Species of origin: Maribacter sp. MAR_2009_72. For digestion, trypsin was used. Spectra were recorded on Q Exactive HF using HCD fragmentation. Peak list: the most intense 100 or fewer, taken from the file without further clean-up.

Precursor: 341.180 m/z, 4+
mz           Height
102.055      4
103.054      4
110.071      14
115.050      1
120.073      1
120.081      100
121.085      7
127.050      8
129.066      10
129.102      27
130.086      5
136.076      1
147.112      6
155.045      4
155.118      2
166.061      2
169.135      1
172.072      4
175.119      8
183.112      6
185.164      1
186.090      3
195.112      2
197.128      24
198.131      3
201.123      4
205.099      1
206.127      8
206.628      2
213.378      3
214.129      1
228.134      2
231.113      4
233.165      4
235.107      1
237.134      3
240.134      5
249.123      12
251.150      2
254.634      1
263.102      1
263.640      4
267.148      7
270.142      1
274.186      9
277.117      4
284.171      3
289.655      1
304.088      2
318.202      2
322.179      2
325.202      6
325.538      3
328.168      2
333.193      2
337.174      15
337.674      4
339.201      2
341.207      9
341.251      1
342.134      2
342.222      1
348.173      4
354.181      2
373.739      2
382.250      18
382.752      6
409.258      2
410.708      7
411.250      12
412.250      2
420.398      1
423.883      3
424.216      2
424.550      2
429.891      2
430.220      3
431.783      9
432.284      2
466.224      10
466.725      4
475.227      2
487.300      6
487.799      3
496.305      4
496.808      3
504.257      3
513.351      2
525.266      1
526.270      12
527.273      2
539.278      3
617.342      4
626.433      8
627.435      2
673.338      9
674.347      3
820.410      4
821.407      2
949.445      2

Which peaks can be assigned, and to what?
mz,ion
175.119,y1 +R
274.186,y2 +V
411.250,y3 +H
206.127,y3^2+
526.270,y4 +D
263.640,y4^2+
673.338,y5 +F
337.174,y5^2+
820.410,y6 +F
410.708,y6^2+
949.445,y7 +E
475.227,y7^2+
539.278,y8^2+ +K
270.142,y8^4+
172.072,b2 +GN
254.634,y4-H2O^2+
328.168,y5-H2O^2+
466.224,y7-H2O^2+
155.045,b2-NH3
267.148,b3-H2O
525.266,b5-NH3
228.134,internal-NL
235.107,internal-FD-CO
237.134,internal-HV
249.123,internal-EF-CO
263.102,internal-FD
277.117,internal-EF
102.055,Imm-E
110.071,Imm-H
120.081,Imm-F
121.085,Imm-F 13C
206.628,y3^2+ 13C
337.674,y5^2+ 13C
412.250,y3 13C
466.725,y7-H2O^2+ 13C
527.273,y4 13C
674.347,y5 13C
821.407,y6 13C

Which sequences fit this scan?
GNLKEFFDHVR - 99%